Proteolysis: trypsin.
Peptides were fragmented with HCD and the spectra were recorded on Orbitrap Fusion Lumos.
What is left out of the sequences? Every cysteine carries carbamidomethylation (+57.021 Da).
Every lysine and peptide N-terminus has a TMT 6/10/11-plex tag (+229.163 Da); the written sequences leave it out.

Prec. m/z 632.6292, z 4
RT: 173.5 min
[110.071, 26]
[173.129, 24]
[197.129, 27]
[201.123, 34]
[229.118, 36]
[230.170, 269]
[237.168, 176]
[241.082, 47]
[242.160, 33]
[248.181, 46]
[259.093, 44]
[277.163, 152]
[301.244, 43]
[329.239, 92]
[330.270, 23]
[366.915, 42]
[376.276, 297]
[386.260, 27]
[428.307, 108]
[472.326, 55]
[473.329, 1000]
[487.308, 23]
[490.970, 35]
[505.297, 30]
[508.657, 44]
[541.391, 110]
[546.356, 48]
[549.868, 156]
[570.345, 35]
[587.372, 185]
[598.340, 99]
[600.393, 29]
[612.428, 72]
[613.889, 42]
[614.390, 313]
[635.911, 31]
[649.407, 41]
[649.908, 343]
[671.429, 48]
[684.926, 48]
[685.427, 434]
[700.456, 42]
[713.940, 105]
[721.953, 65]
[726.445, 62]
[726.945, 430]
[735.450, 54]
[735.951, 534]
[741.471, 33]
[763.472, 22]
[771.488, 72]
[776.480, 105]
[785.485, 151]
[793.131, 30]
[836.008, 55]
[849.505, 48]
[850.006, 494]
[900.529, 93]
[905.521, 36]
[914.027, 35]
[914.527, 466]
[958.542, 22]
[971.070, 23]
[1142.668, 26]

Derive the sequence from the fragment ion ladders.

The 4+ precursor ion, m/z 632.6292, has neutral mass 2526.488 Da.

In the y series, reading runs from the C-terminus and begins at water plus a proton (19.018):
y1 376.276: +357.258 = K(+229.16)
y2 473.329: +97.053 = P
y3 587.372: +114.043 = N
y4 700.456: +113.084 = L/I
y6 958.542: +258.086 = possibly E + E
Remaining mass between the last y ion and MH+: 1568.95 = a gap (residues unknown)

b series read N-terminus first; origin at a proton (1.007):
b1 329.239: +328.232 = V with the terminal +229.16
b2 428.307: +99.068 = V
b3 541.391: +113.084 = L/I
b4 612.428: +71.037 = A
b5 741.471: +129.043 = E

Joining the ladders at b 741.471 and y 958.542: 828.49 = a gap (residues unknown)

Partial sequence: VVLAE(828.49 Da)(258.086 Da)LNPK. Leu and Ile weigh the same, so both are written L.

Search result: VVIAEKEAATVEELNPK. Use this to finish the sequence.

828.49: K(tmt)EAATV, 828.491 by calculation
258.086: EE, 258.085 by calculation
Calculated mass 2526.488 Da; observed 2526.488 Da.

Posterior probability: 99%
Ion assignments:
TV-CO internal 173.129
TV internal 201.123
VE internal 229.118
intact tag 230.170
y2 2+ 237.168
EE-H2O internal 241.082
EE internal 259.093
a1 301.244
b1 329.239
y1 376.276
b2 428.307
y2 473.329
EK internal 487.308
b3 541.391
b6 2+ 549.868
y3-NH3 570.345
y3 587.372
b4 612.428
b7 2+ 614.390
b8 2+ 649.908
IAEK internal 671.429
b9 2+ 685.427
y4 700.456
b10-H2O 2+ 726.945
b10 2+ 735.951
b5 741.471
b11-H2O 2+ 776.480
b11 2+ 785.485
b12 2+ 850.006
b13-H2O 2+ 905.521
b13 2+ 914.527
y6 958.542
b14 2+ 971.070